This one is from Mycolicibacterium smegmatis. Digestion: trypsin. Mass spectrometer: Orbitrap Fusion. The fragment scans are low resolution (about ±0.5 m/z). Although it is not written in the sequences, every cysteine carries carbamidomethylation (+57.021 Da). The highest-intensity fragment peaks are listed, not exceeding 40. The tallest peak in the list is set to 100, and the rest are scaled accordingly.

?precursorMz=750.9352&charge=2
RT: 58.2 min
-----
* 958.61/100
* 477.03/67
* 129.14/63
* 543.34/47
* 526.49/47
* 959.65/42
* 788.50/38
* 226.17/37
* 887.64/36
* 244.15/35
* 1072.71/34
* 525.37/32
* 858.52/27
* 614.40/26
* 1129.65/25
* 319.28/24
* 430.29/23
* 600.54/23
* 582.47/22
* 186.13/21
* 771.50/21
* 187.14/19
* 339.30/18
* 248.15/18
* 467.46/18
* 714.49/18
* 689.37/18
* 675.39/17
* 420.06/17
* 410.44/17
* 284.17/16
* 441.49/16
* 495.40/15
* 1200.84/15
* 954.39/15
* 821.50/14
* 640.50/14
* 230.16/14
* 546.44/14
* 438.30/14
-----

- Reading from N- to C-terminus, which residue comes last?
  Lysine, K.

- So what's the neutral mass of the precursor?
  Applying (m/z − 1.00728) × 2 yields 1499.856 Da.

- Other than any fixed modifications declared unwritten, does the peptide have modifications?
  None.

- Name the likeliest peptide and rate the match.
  VSDKLAVIENLATK (confidence 0.99)

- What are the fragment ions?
  958.61 = y(9), 129.14 = y(1)-H2O, 543.34 = b(5), 959.65 = y(9) iso1, 788.50 = y(7), 887.64 = y(8), 525.37 = b(5)-H2O, 614.40 = b(6), 319.28 = y(3), 430.29 = b(4), 600.54 = y(11)++, 771.50 = y(7)-NH3, 187.14 = b(2), 248.15 = y(2), 675.39 = y(6), 284.17 = b(3)-H2O, 230.16 = y(2)-H2O, 546.44 = y(5)

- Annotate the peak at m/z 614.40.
  The peak at m/z 614.40 is the ion b(6), which here means the first 6 residues (VSDKLA), charge 1+.

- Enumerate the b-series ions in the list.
  b2, b4, b5 and b6.